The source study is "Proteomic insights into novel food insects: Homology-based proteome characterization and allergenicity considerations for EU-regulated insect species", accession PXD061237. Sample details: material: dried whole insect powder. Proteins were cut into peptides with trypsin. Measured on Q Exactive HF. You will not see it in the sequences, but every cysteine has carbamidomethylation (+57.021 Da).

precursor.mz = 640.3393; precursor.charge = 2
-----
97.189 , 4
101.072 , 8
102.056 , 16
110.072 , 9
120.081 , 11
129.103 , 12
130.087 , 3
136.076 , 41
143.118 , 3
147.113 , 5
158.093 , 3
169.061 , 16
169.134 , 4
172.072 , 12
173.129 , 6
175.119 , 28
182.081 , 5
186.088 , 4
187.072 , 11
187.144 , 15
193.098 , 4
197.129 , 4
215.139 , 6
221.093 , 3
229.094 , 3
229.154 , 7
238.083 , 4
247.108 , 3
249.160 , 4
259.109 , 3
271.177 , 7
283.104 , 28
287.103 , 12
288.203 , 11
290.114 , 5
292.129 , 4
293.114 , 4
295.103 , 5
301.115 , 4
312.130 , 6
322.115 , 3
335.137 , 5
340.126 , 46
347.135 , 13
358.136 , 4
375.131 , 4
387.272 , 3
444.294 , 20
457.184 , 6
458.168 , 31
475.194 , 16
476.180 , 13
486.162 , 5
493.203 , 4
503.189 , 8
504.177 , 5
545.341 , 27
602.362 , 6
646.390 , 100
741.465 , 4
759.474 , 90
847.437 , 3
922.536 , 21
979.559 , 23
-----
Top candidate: EGNGYITTGVLR 99%
Modifications: none
Molecular formula: C55H90N16O19
Calculated mass: 1278.6568 Da
Error: +5.6 ppm
Matched intensity: 71%
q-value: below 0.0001
Measured neutral mass: 1278.664 Da
Order not shown by the fragments: E1-G2
Interpreted peaks: y1 175.12, y2 288.20, y3 387.27, y4 444.29, y5 545.34, y6 646.39, y7 759.47, y8 922.54, y9 979.56, b2 187.07, b3 301.12, b4 358.14, y1-NH3 158.09, y2-NH3 271.18, y7-H2O 741.47, b2-H2O 169.06, b3-H2O 283.10, b4-H2O 340.13, b5-H2O 503.19, b5-NH3 504.18, a1 102.06, int GN 172.07, int IT-CO 187.14, int GY-CO 193.10, int IT-H2O 197.13, int IT 215.14, int GY 221.09, int GNG 229.09, int NGY 335.14, Y immonium 136.08